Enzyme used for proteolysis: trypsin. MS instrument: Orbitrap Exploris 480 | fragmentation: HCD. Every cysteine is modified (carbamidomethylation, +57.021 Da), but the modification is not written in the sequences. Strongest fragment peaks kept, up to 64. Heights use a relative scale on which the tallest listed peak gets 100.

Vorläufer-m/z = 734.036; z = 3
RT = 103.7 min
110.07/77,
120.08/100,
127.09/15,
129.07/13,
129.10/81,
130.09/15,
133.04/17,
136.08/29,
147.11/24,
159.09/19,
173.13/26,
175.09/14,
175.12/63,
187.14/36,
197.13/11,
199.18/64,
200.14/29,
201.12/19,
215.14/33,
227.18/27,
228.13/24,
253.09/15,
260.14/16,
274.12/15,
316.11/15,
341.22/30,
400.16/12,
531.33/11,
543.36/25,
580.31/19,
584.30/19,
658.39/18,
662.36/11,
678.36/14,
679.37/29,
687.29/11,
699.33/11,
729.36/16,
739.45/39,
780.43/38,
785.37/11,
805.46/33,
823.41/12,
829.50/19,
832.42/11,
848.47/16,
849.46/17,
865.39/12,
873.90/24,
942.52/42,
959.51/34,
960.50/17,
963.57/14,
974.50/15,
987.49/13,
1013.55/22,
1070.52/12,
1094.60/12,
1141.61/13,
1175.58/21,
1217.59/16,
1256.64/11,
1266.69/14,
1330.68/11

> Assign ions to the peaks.
  175.12 y1 +R
  543.36 y5
  658.39 y6 +D
  805.46 y7 +F
  942.52 y8 +H
  1013.55 y9 +A
  1141.61 y10 +Q
  1256.64 y11 +D
  729.36 y13++ +NS
  873.90 y15++ +CE
  227.18 b2 +II
  341.22 b3 +N
  785.37 y14-NH3++
  865.39 y15-NH3++
  199.18 a2
  400.16 int HFD
  110.07 imm. H
  120.08 imm. F
  133.04 imm. C(cam)

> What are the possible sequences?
{"IINLCENSDQAHFDLALAR": 0.90}
Likely also present: TWDHFWLNEGHTVYLER (3+), giving y4 580.31, y5 679.37, b5 687.29, y6 780.43, y8 974.50, y10 1217.59, y11 1330.68